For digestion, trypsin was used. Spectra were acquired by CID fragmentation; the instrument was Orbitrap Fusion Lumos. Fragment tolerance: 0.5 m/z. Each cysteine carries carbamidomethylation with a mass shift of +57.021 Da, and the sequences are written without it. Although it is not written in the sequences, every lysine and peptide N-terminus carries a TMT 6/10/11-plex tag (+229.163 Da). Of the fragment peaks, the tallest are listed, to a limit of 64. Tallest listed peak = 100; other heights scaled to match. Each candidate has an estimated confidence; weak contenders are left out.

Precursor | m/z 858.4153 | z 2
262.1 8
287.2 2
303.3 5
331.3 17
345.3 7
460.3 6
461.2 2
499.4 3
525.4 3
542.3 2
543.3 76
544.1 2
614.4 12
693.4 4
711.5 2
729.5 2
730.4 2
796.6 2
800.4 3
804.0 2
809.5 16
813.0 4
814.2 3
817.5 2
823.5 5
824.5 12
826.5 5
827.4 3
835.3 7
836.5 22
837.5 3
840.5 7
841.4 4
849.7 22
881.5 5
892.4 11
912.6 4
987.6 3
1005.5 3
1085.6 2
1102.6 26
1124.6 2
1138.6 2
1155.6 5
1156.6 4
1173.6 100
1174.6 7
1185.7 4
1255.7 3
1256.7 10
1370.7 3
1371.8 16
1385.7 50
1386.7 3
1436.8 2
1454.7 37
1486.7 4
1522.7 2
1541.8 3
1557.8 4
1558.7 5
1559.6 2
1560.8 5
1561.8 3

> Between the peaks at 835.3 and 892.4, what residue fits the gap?
The interval measures 57.1 and matches glycine (G), residue mass 57.0.

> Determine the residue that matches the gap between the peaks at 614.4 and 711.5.
The residue matching the gap of 97.1 is proline (P), residue mass 97.1.

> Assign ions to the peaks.
262.1	y2
303.3	a1
331.3	b1
525.4	b3-H2O
543.3	b3
614.4	b4
711.5	b5
796.6	a6
817.5	y7-H2O
824.5	b6
835.3	y7
849.7	parent-H2O++
881.5	b7
892.4	y8
987.6	y9-H2O
1005.5	y9
1085.6	y10-NH3
1102.6	y10
1138.6	b9
1155.6	y11-H2O
1173.6	y11
1174.6	y11 M+1
1385.7	y13
1386.7	y13 M+1
1436.8	b12-H2O
1454.7	b12
1541.8	b13

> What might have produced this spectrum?
- TPDAPLGPCSNDSR: almost certain, 99%